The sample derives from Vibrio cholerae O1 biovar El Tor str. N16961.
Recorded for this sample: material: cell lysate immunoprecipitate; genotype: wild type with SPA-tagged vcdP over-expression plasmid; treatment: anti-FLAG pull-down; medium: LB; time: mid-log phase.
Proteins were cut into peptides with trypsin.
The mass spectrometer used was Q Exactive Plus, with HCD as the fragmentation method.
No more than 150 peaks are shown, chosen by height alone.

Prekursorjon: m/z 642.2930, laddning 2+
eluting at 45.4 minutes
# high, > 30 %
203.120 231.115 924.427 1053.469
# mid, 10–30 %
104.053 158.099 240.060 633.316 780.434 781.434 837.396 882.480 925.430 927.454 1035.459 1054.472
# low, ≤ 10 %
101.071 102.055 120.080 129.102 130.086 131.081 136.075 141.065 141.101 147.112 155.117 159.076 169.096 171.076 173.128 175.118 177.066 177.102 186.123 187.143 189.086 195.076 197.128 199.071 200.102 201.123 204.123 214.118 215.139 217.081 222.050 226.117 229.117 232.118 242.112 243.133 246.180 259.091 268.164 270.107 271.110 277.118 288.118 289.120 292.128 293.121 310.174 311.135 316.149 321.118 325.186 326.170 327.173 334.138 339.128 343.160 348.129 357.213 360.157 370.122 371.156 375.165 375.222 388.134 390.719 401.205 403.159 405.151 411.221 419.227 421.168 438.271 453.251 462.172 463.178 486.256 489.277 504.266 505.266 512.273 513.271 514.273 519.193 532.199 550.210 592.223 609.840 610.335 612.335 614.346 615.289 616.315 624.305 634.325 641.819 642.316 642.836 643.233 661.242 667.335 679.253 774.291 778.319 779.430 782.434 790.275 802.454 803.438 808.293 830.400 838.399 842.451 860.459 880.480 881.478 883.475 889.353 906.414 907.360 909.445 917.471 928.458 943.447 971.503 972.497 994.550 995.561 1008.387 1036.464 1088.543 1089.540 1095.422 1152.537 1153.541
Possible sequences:
- MVESGFEEEVK: very high
Modified residues: none
Elemental formula: C55H86N12O21S
Calculated monoisotopic mass: 1282.5751 Da
Cleavages seen: 8 of 10
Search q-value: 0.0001
Neutral mass: 1282.571 Da
Residues the ladder does not order: G5-E7
Assigned peaks: immonium E (102.055), immonium M (104.053), immonium F (120.080), y1-H2O (129.102), y1-NH3 (130.086), y1 (147.112), int ES-CO (189.086), int ES-H2O (199.071), int VE-CO (201.123), a2 (203.120), a2 13C (204.123), int ES (217.081), int VE (229.117), b2 (231.115), b2 13C (232.118), y2 (246.180), int EE (259.091), int FE (277.118), int SGF (292.128), int VES (316.149), int GFE (334.138), y3-H2O (357.213), b3 (360.157), int EEE-H2O (370.122), y3 (375.222), int EEE (388.134), int ESGF (421.168), int GFEE (463.178), y4-H2O (486.256), y4 (504.266), y4 13C (505.266), y7 (837.396), y7 13C (838.399), y8-H2O (906.414), y8 (924.427), y8 13C (925.430), y9-H2O (1035.459), y9-H2O 13C (1036.464), y9 (1053.469), y9 13C (1054.472), y10 (1152.537), y10 13C (1153.541)